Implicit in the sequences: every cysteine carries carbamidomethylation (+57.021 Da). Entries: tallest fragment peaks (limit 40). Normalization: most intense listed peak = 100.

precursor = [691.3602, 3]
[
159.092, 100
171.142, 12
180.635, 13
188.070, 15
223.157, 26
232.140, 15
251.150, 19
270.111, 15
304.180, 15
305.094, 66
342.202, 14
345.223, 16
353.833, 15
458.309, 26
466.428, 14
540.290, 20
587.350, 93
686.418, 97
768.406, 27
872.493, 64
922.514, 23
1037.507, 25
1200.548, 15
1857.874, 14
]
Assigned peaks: 232.140 y2 +GR, 345.223 y3 +I, 458.309 y4 +I, 587.350 y5 +E, 686.418 y6 +V, 872.493 y7 +W, 251.150 b2 +HI, 540.290 b5 +AFA, 768.406 b7 +LD, 1037.507 b10 +PDG, 304.180 b3-H2O, 223.157 a2, 342.202 internal VEI, 159.092 imm(W)
Sequences that fit:
  HIAFALDPDGYWVEIIGR, probability 0.99
Formula: C98H142N24O26; Monoisotopic mass: 2071.0527 Da; Mass error: +2.9 ppm; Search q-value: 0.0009; Source protein: Lactoylglutathione lyase (SMACR_03451, A0A8S8ZWS3); Position in protein: 173-190; Organism: Sordaria macrospora; Observed mass: 2071.059 Da; Order taken from the database: H1-I2, A3-A5, L6-D7, P8-G10, G17-R18

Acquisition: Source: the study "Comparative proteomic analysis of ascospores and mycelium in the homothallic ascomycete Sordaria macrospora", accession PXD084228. The sample comes from Sordaria macrospora. Sample details: genotype: wild type; medium: SWG medium. The sample was digested using trypsin. The mass spectrometer used was Q Exactive HF, with HCD as the fragmentation method.